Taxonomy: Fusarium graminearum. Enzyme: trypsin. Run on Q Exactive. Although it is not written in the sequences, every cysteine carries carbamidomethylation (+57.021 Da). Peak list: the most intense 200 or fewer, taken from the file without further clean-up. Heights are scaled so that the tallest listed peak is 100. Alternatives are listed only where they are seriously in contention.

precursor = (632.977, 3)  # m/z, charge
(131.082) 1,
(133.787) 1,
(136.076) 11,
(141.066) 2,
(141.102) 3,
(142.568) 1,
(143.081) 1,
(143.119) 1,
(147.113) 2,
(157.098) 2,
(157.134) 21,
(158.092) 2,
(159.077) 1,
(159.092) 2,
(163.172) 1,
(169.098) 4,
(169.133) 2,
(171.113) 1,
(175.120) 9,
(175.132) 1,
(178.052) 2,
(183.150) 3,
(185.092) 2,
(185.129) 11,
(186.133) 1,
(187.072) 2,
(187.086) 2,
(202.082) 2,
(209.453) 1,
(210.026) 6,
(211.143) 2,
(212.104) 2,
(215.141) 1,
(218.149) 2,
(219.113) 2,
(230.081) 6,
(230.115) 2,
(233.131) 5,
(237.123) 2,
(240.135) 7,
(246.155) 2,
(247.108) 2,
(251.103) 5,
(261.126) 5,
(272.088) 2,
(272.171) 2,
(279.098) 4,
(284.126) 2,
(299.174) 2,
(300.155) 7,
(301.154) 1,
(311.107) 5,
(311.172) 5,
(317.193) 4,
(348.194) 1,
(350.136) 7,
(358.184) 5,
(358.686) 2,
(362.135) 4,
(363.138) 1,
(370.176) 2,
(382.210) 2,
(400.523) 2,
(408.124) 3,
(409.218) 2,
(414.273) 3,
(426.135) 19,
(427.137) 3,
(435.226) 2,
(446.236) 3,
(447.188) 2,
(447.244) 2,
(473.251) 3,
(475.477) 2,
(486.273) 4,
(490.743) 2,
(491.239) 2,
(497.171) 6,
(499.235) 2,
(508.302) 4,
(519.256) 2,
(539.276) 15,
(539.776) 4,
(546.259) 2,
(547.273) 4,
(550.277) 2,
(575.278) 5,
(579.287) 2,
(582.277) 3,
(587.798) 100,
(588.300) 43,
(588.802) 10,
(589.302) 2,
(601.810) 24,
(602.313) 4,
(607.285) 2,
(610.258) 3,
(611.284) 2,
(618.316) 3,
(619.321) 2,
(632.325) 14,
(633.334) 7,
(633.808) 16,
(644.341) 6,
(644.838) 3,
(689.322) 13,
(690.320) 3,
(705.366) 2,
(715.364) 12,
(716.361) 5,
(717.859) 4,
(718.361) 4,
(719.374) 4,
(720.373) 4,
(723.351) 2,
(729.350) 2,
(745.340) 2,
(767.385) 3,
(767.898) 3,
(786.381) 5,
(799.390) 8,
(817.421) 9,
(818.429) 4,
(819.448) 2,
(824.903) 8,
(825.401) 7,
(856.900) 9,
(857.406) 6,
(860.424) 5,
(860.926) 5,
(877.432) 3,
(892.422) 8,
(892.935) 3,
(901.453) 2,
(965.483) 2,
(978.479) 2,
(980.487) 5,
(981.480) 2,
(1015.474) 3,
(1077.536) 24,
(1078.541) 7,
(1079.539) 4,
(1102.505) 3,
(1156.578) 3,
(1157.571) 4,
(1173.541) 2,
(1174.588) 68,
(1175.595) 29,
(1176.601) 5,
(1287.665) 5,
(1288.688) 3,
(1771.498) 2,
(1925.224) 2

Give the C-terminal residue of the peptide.
Arginine (R).

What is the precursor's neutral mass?
It comes to 1895.909 Da, via (m/z − 1.00728) × 3.

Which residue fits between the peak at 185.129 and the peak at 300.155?
It works out to 115.026, which fits aspartate (D) (residue mass 115.027).

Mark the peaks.
immonium Y: 136.076
internal AA: 143.081
a2: 157.134
y1-NH3: 158.092
internal AD-CO: 159.077
y1: 175.120
internal LP-CO: 183.150
b2: 185.129
b2 isotope: 186.133
internal AD: 187.072
internal LP: 211.143
internal M(+15.99)L-CO: 233.131
y2: 246.155
internal DY-CO: 251.103
internal M(+15.99)L: 261.126
internal DY: 279.098
b3: 300.155
internal YM(+15.99): 311.107
y3: 317.193
internal ADY: 350.136
internal M(+15.99)LP: 358.184
y7++: 409.218
internal DYM(+15.99): 426.135
internal DYM(+15.99) isotope: 427.137
y4: 446.236
internal PPYK: 486.273
y8++: 490.743
internal ADYM(+15.99): 497.171
y9++: 539.276
y9++ isotope: 539.776
b5-CH4SO: 546.259
y5: 575.278
y10-NH3++: 579.287
y10++: 587.798
y10++ isotope: 588.300
y10++ 2nd isotope: 588.802
y10++ 3rd isotope: 589.302
b5: 610.258
y11++: 644.341
y11++ isotope: 644.838
y6: 689.322
y6 isotope: 690.320
y12++: 717.859
y12++ isotope: 718.361
b6: 723.351
y13++: 799.390
y7: 817.421
y7 isotope: 818.429
y14-CH4SO++: 824.903
y14-CH4SO++ isotope: 825.401
y14++: 856.900
y14++ isotope: 857.406
y15-CH4SO++: 860.424
y15-CH4SO++ isotope: 860.926
y15++: 892.422
y8: 980.487
y9: 1077.536
y9 isotope: 1078.541
y9 2nd isotope: 1079.539
y10-H2O: 1156.578
y10-NH3: 1157.571
y10: 1174.588
y10 isotope: 1175.595
y10 2nd isotope: 1176.601
y11: 1287.665

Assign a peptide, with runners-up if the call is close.
LADYM(+15.99)LPPYKNEEAAR (99%)
Likely interfering peptide: IANPDAYASAAPAAAASGGDAPAAEEAK (4+, m/z 632.80): y1 147.113, y2 218.149, b3 299.174, y5 547.273, y7 715.364, y11 1015.474, y12 1102.505, y13 1173.541